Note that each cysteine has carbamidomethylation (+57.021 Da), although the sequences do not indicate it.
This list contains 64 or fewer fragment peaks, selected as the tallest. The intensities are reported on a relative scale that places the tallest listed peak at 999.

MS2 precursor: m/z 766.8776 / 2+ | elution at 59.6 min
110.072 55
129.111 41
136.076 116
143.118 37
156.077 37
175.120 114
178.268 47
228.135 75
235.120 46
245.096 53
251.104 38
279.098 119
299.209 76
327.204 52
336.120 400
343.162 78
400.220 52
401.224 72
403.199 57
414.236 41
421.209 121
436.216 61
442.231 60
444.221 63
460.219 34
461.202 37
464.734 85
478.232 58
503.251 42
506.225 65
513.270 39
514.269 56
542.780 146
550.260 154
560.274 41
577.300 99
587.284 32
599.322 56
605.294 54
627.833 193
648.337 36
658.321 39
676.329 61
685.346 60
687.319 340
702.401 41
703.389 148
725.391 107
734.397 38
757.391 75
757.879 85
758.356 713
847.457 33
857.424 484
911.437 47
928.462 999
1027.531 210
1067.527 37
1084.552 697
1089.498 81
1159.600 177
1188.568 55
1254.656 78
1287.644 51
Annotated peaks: y1+ +R (175.120) | y4+ +SSS (436.216) | y5+ +N (550.260) | y6+ +H (687.319) | y7+ +A (758.356) | y8+ +V (857.424) | y9+ +A (928.462) | y9++ (464.734) | y10+ +V (1027.531) | y10++ (514.269) | y11+ +G (1084.552) | y11++ (542.780) | y12++ +L (599.322) | y13+ +G (1254.656) | y13++ (627.833) | y14++ +D (685.346) | b2+ +YD (279.098) | b3+ +G (336.120) | b5+ +LG (506.225) | b6+ +V (605.294) | b7+ +A (676.329) | y9-NH3+ (911.437) | y11-NH3+ (1067.527) | b6-H2O+ (587.284) | b7-H2O+ (658.321) | b8-H2O+ (757.391) | a2+ (251.104) | a5+ (478.232) | a6+ (577.300) | a7+ (648.337) | p-H2O++ (757.879) | internal GLG (228.135) | internal GLGV (327.204) | internal DGLG (343.162) | imm. H (110.072) | imm. Y (136.076)
Likeliest peptide: YDGLGVAVAHNSSSR
Match confidence: confident
Modifications: none | Theoretical neutral mass: 1531.7379 Da | Precursor mass error: +1.8 ppm | Share of listed intensity explained: 78% | Backbone bonds with an ion: 12 of 14 | Protein's organism: Rhizobium etli

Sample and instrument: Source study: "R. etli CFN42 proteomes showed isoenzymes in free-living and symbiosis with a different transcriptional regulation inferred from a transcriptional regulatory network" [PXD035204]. Sampled organism(s): Rhizobium etli CFN 42. Conditions of this sample: strain: CFN42; material: free-living cells; setting: free-living culture; time: 6 h growth; medium: minimal medium with ammonium chloride and succinate. Proteins were subjected to digestion with trypsin. The measurements used LTQ as the mass spectrometer and HCD for fragmentation.